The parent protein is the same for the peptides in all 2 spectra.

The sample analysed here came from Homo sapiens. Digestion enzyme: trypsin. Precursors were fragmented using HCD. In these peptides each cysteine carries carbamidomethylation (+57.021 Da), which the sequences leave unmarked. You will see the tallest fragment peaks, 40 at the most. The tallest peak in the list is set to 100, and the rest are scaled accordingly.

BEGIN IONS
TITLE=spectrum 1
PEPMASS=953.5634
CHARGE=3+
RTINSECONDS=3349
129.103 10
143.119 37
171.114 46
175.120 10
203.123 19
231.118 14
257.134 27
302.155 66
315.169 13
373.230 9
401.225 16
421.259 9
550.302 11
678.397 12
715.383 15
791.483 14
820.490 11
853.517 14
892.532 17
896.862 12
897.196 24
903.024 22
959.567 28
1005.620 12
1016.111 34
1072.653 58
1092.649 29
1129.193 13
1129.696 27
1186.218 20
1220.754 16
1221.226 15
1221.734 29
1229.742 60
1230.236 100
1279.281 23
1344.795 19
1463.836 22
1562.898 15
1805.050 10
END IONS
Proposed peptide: AVMVSNILLINKVNEKSLTLKEVFR [99%]
Ions assigned: 1230.236 is y21(2+) M+1, 302.155 is b3, 1229.742 is y21(2+), 1072.653 is y18(2+), 171.114 is b2, 143.119 is a2, 1016.111 is y17(2+), 1221.734 is y21-NH3(2+) M+1, 1092.649 is y9, 959.567 is y16(2+), 1129.696 is y19(2+) M+1, 897.196 is y23(3+) M+1, 903.024 is y15(2+), 1463.836 is y12, 1186.218 is y20(2+), 203.123 is int. VM-CO, 1344.795 is y23(2+), 892.532 is y7, 401.225 is b4, 1220.754 is y10, 1221.226 is y21-NH3(2+), 1562.898 is y13, 715.383 is b7, 231.118 is int. VM, 791.483 is y6, 315.169 is int. SNI, 1129.193 is y19(2+), 896.862 is y23(3+), 1005.620 is y8, 678.397 is y5, 550.302 is y4, 175.120 is y1, 1805.050 is y15, 421.259 is y3, 373.230 is a4

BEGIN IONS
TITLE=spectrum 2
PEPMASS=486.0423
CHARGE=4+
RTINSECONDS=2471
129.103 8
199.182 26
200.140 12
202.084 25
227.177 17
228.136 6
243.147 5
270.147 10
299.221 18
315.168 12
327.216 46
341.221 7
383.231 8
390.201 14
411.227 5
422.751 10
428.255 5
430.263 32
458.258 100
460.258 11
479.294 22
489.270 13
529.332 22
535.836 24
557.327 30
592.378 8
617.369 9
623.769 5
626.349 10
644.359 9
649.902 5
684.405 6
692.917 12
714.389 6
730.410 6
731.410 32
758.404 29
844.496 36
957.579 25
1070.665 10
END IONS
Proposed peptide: RAVMVSNILLINKVNEK [99%]
Ions assigned: 458.258 is b4, 327.216 is b3, 844.496 is y7, 430.263 is a4, 731.410 is y6, 557.327 is b5, 758.404 is b7, 199.182 is int. IL-CO, 202.084 is int. SN, 957.579 is y8, 535.836 is y9(2+), 479.294 is y8(2+), 529.332 is a5, 299.221 is a3, 227.177 is int. IL, 390.201 is y3, 489.270 is y4, 692.917 is y12(2+), 315.168 is int. SNI, 200.140 is int. NI-CO, 1070.665 is y9, 626.349 is b6-H2O, 422.751 is y7(2+), 644.359 is b6, 617.369 is y5, 592.378 is y10(2+), 129.103 is y1-H2O, 341.221 is int. NIL, 684.405 is y12-NH3(2+), 228.136 is int. NI, 714.389 is y6-NH3, 730.410 is a7, 428.255 is int. SNIL, 243.147 is int. NK

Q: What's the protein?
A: Guanine deaminase (GDA, Q9Y2T3).

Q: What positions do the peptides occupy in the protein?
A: RAVMVSNILLINKVNEK (345-361), AVMVSNILLINKVNEKSLTLKEVFR (346-370).

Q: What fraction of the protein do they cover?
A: The peptides include 26 of the 454 residues of the protein (6%).